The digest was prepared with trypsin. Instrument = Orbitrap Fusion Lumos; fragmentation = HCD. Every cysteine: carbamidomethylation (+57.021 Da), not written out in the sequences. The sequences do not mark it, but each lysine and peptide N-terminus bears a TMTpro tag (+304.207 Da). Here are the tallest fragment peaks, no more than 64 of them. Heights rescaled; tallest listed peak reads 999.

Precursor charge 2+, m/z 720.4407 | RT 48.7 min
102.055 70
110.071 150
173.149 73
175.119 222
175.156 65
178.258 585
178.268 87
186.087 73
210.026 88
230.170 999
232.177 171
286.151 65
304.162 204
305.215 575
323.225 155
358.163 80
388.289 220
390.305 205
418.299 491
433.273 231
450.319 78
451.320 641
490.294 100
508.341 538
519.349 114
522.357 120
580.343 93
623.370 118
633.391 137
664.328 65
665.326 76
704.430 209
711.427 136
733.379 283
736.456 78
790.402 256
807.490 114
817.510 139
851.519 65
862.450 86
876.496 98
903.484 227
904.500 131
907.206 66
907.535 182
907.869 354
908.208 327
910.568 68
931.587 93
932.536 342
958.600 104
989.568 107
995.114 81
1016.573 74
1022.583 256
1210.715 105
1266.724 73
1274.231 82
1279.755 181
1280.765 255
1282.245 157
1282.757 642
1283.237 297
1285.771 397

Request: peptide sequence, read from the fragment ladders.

The neutral mass of the precursor (m/z 720.4407, 2+) is 1438.867 Da.

y series, C-terminal residue first, counted from water plus a proton (19.018):
y1 451.320: +432.302 = K(+304.21)
y2 508.341: +57.021 = G
y3 623.370: +115.029 = D
y4 736.456: +113.086 = L/I
y5 807.490: +71.034 = A
y7 1022.583: +215.093 = a gap, perhaps N + T, or Q + S
From the end of the y ladder to the whole peptide (MH+): 417.29 = L/I with the terminal +304.21

From the N-terminus, the b series, with one proton (1.007) as its origin:
b1 418.299: +417.292 = L/I with the terminal +304.21
b2 519.349: +101.050 = T
b3 633.391: +114.042 = N
b4 704.430: +71.039 = A
b5 817.510: +113.080 = L/I
b6 932.536: +115.026 = D
b7 989.568: +57.032 = G
Step from the final b ion to the whole peptide (MH+ - H2O): 432.30 = K(+304.21)

We match the spectrum to ITNAIDGK, calculated mass 1438.864 Da. Caveat: nothing in these steps tells L from I.

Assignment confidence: 99%
Peaks accounted for:
y1: 451.320
intact tag: 305.215
y2: 508.341
b1: 418.299
b6: 932.536
y7: 1022.583
b4: 704.430
a1: 390.305
b5: 817.510
b3: 633.391
parent-H2O(2+): 711.427
y6-NH3: 904.500
y3: 623.370
b2: 519.349
y5: 807.490
b7: 989.568
y4: 736.456